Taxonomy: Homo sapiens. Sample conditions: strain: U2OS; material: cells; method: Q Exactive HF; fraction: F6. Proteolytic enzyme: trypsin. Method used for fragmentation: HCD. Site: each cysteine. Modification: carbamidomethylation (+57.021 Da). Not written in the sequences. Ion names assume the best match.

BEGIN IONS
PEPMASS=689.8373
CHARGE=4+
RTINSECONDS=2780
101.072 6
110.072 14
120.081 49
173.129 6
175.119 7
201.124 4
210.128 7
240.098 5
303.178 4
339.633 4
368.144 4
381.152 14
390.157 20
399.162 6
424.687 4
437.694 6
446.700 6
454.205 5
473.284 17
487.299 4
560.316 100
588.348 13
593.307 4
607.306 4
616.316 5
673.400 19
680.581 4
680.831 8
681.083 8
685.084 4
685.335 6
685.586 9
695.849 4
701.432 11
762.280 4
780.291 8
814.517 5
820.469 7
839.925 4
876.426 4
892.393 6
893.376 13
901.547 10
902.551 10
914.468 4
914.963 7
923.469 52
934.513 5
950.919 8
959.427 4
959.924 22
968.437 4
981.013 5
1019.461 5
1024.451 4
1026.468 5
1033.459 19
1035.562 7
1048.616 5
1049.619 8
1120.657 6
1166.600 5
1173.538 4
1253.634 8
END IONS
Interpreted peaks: 175.119 y(1) +R, 303.178 y(2) +Q, 473.284 y(4) +GL, 560.316 y(5) +S, 673.400 y(6) +I, 820.469 y(7) +F, 934.513 y(8) +N, 1035.562 y(9) +T, 1166.600 y(10) +M, 1253.634 y(11) +S, 695.849 y(12)²⁺ +H, 923.469 y(17)²⁺, 876.426 y(25)³⁺, 399.162 b(8)²⁺, 968.437 b(19)²⁺, 914.468 y(17)-H2O²⁺, 914.963 y(17)-NH3²⁺, 339.633 b(7)-H2O²⁺, 780.291 b(8)-NH3, 390.157 b(8)-H2O²⁺, 892.393 b(9)-H2O, 893.376 b(9)-NH3, 446.700 b(9)-H2O²⁺, 959.427 b(19)-H2O²⁺, 959.924 b(19)-NH3²⁺, 1033.459 b(20)-NH3²⁺, 101.072 a(1), 685.084 parent-H2O⁴⁺, 685.335 parent-NH3⁴⁺, 173.129 int SL-CO, 201.124 int SL, 593.307 int PASSLH, 110.072 imm. H, 120.081 imm. F, 685.586 parent-NH3⁴⁺ 13C
Best candidate: QGSDGNHTIPASSLHSMTNFISGLQR at M+1 (good)
Formula: C115H183N37O40S | Matched intensity: 72% | Protein: E3 ubiquitin-protein ligase RFWD3 (RFWD3, Q6PCD5) | Precursor neutral mass: 2755.320 Da (M+1 peak)